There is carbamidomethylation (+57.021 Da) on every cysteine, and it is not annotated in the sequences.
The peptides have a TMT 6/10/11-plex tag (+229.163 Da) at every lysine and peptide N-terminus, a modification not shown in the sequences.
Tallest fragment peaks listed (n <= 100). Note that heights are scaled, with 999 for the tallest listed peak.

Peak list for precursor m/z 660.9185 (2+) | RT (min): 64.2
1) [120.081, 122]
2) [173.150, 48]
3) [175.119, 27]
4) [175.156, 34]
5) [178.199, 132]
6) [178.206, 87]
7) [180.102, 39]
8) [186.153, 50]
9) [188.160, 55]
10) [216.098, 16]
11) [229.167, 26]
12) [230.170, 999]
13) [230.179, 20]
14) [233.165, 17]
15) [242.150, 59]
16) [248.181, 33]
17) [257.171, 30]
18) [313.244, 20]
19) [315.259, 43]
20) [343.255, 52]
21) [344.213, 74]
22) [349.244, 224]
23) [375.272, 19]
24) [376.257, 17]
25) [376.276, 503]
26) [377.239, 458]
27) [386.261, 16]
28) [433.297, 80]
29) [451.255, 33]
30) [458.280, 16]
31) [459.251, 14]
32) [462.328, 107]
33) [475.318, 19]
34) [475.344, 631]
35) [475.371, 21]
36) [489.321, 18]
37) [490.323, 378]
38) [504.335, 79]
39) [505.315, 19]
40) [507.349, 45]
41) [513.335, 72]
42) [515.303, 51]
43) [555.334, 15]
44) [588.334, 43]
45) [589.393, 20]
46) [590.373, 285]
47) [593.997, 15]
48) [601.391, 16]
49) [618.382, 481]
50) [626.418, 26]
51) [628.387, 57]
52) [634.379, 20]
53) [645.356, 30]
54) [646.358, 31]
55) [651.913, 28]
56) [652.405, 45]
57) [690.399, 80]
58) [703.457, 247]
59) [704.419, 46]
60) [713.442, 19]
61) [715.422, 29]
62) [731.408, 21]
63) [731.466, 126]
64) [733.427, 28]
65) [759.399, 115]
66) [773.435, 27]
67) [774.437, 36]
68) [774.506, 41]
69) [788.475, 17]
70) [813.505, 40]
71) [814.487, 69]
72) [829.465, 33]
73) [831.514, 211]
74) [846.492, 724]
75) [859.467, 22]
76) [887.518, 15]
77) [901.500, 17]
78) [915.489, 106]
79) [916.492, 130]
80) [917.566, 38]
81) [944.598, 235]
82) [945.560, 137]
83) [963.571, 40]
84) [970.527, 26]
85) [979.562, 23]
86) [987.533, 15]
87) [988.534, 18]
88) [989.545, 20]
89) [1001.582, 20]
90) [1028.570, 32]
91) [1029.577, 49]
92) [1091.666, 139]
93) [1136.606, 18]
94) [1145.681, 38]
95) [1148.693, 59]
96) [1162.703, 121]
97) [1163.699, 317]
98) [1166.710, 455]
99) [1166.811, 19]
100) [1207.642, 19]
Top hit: FLQIDVK, almost certain
PTMs: only the fixed ones
Calculated mass: 1319.8219 Da
Matched intensity: 62%
Residues the ladder does not order: none
Fragment assignments: 376.276 y1, 475.344 y2, 590.373 y3, 703.457 y4, 831.514 y5, 944.598 y6, 377.239 b1, 490.323 b2, 618.382 b3, 731.466 b4, 846.492 b5, 945.560 b6, 813.505 y5-H2O, 814.487 y5-NH3, 829.465 b5-NH3, 349.244 a1, 462.328 a2, 917.566 a6, 651.913 precursor-H2O^2, 652.405 precursor-NH3^2, 242.150 internal-LQ, 120.081 imm(F), 230.170 intact tag

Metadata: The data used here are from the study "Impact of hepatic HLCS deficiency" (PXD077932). Sample from Mus musculus. Conditions of this sample: run type: fraction series; material: liver; genotype: Hlcs floxed; time: 24 h fasted; tmt mix: eGFP-injected control and iCre-injected Hlcs liver knockout; fraction: 12. Digest: trypsin. The instrument in this experiment was Orbitrap Fusion Lumos; ions were fragmented by HCD.